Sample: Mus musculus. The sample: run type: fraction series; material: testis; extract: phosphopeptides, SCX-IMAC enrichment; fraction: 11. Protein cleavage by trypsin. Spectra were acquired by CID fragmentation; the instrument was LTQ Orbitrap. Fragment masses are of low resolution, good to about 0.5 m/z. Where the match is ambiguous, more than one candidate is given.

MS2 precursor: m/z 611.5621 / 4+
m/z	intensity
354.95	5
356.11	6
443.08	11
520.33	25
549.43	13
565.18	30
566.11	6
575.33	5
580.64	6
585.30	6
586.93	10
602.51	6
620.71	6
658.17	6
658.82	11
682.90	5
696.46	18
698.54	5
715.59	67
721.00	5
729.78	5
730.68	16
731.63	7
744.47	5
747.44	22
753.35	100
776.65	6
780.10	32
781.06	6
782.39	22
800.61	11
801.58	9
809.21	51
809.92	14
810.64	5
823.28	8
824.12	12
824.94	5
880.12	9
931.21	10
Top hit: VSIGNITLSPAVSRHS(+79.97)PVQMNR
Est. probability: 80%
Could also be: VSIGNITLSPAVS(+79.97)RHSPVQMNR (confidence 10%)
These differ only in where the modification sits.
From protein: F-BAR domain only protein 2 (Fcho2, Q3UQN2); Measured neutral mass: 2442.219 Da
Matched peaks, assuming the first: {"744.47": "y6", "780.10": "y13 2+", "520.33": "y13 3+", "823.28": "y14 2+", "549.43": "y14 3+", "880.12": "y15 2+", "715.59": "y19 3+", "753.35": "y20 3+", "782.39": "y21 3+", "698.54": "b14 2+"}